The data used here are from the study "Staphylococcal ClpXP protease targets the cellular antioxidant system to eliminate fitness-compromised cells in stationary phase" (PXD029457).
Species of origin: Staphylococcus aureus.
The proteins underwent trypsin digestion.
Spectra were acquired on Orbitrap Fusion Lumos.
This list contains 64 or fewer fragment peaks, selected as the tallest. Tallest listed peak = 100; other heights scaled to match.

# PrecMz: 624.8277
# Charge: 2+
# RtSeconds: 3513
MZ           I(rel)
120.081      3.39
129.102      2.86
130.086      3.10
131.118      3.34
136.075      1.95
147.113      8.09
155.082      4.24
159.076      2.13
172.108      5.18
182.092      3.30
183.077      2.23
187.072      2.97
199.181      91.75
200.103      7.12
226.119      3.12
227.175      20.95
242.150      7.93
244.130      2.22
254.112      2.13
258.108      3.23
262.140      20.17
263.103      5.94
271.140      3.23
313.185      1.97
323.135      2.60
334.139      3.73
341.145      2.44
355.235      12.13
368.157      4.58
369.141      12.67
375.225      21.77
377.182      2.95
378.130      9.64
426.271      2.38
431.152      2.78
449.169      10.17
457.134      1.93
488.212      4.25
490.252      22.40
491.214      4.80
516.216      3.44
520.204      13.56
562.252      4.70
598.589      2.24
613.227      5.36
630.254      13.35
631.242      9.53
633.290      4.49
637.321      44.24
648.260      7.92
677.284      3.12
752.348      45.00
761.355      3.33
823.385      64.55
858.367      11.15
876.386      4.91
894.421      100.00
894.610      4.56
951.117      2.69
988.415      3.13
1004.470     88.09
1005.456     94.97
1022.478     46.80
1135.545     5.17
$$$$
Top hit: LIQAADFDIDK
Est. probability: 99%
Close rivals: nothing close
Mods: none; Formula: C56H89N13O19; Calculated mass: 1247.6398 Da; Precursor error: +0.9 ppm; Share of listed intensity explained: 83%; Bonds covered: 9 of 10; Protein match: ATP-dependent Clp protease ATP-binding subunit ClpX (clpX, P63789)
What each peak is: 147.11 y(1)+ +K, 262.14 y(2)+ +D, 375.23 y(3)+ +I, 490.25 y(4)+ +D, 637.32 y(5)+ +F, 752.35 y(6)+ +D, 823.39 y(7)+ +A, 894.42 y(8)+ +A, 1022.48 y(9)+ +Q, 227.18 b(2)+ +LI, 355.24 b(3)+ +Q, 426.27 b(4)+ +A, 129.10 y(1)-H2O+, 130.09 y(1)-NH3+, 244.13 y(2)-H2O+, 1004.47 y(9)-H2O+, 1005.46 y(9)-NH3+, 199.18 a(2)+, 159.08 int AD-CO, 172.11 int QA-CO, 187.07 int AD, 200.10 int QA, 242.15 int IQ, 258.11 int AAD, 263.10 int DF, 271.14 int QAA, 313.19 int IQA, 334.14 int ADF, 378.13 int DFD, 449.17 int ADFD, 491.21 int DFDI, 120.08 imm. F